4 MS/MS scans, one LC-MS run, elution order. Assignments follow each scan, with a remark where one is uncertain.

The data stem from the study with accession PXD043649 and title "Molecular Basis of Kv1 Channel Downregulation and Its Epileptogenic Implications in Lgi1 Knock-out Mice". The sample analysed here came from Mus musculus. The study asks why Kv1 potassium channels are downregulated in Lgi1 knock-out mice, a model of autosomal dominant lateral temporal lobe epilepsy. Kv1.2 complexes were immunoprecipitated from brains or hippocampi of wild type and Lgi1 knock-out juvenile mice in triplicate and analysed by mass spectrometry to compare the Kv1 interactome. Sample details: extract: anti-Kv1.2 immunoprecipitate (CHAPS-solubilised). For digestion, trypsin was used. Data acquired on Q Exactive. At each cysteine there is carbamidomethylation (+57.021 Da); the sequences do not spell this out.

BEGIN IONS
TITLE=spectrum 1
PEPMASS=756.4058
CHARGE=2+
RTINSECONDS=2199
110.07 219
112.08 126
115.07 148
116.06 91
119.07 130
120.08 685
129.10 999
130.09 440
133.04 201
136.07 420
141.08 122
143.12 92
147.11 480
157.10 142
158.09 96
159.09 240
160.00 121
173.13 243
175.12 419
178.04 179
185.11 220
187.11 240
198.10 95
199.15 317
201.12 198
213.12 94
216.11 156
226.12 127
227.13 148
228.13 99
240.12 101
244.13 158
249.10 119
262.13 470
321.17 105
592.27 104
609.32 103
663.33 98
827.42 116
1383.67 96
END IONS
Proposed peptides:
  KSLNNQFASFIDK	65%
Peak annotations: 120.08 is immonium F; 130.09 is y(1)-NH3; 244.13 is y(2)-H2O; 609.32 is y(5); 663.33 is y(6)-NH3; 827.42 is y(7); 1383.67 is y(12)

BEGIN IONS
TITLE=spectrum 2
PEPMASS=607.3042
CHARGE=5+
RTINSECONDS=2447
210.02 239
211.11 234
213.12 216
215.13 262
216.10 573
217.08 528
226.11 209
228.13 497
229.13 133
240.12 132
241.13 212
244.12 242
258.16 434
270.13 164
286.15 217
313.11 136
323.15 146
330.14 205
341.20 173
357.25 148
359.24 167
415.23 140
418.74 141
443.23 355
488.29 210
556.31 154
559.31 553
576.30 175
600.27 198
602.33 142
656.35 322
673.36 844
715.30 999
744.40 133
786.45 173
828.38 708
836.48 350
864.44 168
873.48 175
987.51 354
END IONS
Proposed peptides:
  DRVNDDLISEFPDKFGSCVPHTTRPK at M+2	60%
Peak annotations: 418.74 is y(7)++; 576.30 is y(15)+++; 600.27 is b(5); 715.30 is b(6); 828.38 is b(7); 836.48 is y(7)

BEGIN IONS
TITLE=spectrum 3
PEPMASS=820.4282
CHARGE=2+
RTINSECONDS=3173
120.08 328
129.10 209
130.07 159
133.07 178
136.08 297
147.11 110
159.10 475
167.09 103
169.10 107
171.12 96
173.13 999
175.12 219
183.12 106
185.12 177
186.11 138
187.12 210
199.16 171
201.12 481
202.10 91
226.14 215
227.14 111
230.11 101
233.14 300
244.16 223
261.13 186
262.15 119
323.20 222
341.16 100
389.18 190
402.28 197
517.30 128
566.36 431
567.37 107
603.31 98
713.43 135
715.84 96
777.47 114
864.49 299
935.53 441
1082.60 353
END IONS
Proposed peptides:
  SLN[+0.9840]NQFASFIDKVR	40%
  SLNNQFASFIDKVR at M+1	25%
  SLNN[+0.9840]QFASFIDKVR	20%
  SLNNQ[+0.9840]FASFIDKVR	15%
Peak annotations (best match): 120.08 is immonium F; 173.13 is a(2); 201.12 is b(2); 402.28 is y(3); 777.47 is y(6); 864.49 is y(7); 935.53 is y(8); 1082.60 is y(9)

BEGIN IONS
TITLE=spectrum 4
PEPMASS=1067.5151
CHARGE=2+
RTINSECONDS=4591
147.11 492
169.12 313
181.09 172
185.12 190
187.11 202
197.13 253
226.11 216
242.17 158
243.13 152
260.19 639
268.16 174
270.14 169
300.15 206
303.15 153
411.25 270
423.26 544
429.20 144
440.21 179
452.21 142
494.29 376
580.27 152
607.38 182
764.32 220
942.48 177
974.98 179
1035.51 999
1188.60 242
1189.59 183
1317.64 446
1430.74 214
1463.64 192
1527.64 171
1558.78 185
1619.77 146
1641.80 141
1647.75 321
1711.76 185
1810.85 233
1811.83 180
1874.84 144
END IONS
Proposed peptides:
  ADLEM[+15.9949]QIESLTEELAYLK plus a sodium ion in place of a proton (+21.982 Da), site not determined	90%
Peak annotations: 147.11 is y(1); 300.15 is b(3); 423.26 is y(3); 429.20 is b(4); 494.29 is y(4); 607.38 is y(5); 1035.51 is precursor-CH4SO++; 1317.64 is y(11); 1430.74 is y(12); 1463.64 is b(13)-CH4SO; 1527.64 is b(13); 1558.78 is y(13); 1711.76 is b(15)